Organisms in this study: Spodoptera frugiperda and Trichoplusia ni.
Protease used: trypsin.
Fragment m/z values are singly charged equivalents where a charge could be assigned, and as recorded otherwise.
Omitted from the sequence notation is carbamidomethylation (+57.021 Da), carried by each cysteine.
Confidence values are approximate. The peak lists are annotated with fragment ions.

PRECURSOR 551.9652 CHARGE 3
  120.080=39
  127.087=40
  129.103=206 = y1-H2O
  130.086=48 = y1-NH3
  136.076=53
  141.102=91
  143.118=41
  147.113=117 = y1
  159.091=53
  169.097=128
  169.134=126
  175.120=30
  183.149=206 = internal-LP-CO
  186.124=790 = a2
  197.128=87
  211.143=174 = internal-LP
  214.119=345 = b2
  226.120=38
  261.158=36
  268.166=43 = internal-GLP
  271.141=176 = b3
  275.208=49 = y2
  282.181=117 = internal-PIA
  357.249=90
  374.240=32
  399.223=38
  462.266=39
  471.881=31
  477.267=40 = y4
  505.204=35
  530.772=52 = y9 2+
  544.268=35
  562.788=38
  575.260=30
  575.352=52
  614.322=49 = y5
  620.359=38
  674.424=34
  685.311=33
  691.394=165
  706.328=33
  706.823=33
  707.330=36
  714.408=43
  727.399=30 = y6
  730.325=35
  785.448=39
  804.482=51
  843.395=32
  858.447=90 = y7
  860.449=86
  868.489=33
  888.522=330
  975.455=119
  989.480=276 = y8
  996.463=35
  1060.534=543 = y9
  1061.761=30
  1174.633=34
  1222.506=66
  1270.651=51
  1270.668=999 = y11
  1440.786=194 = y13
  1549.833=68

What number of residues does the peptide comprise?
Number of residues: 15.

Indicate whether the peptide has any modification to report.
Modifications to report: none.

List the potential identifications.
NVGLPIAMMLHSDKK, probability 0.99

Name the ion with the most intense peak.
Ion: y11. m/z: 1270.668. Corresponds to the last 11 residues (PIAMMLHSDKK), charge 1+.

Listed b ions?
b2 and b3.

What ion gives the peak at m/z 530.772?
The ion y9 2+ accounts for m/z 530.772: the last 9 residues (AMMLHSDKK), charge 2+.